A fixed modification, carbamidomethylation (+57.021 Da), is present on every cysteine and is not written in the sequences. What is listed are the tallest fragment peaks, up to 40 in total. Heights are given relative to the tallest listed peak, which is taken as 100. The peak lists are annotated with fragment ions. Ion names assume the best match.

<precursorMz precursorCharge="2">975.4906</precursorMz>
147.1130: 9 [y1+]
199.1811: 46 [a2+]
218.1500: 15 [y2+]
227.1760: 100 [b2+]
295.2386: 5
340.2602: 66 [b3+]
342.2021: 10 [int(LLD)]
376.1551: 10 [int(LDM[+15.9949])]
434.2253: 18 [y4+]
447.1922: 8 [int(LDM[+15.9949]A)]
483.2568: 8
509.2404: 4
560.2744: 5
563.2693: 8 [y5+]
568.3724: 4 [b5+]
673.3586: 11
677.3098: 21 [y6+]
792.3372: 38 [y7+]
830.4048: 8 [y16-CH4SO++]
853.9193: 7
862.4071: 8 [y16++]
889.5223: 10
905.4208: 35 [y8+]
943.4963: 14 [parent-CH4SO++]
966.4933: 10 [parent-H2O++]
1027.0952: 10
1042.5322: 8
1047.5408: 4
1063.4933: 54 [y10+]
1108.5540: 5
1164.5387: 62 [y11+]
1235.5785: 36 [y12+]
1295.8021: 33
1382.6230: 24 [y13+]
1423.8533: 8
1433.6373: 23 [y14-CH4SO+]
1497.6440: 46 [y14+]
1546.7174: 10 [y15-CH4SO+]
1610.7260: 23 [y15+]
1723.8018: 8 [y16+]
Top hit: ILLLDM[+15.9949]ATSALDNESEAK - very strong, 99%
Molecular formula: C82H140N20O32S | Precursor error: +0.2 ppm | Measured neutral mass: 1948.967 Da

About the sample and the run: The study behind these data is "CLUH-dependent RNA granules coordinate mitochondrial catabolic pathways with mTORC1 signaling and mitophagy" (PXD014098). The biological source of the sample is Mus musculus. Recorded for this sample: material: primary hepatocytes; genotype: liver-specific Cluh knockout. Peptides were generated by digestion with trypsin. Acquired on Q Exactive with HCD.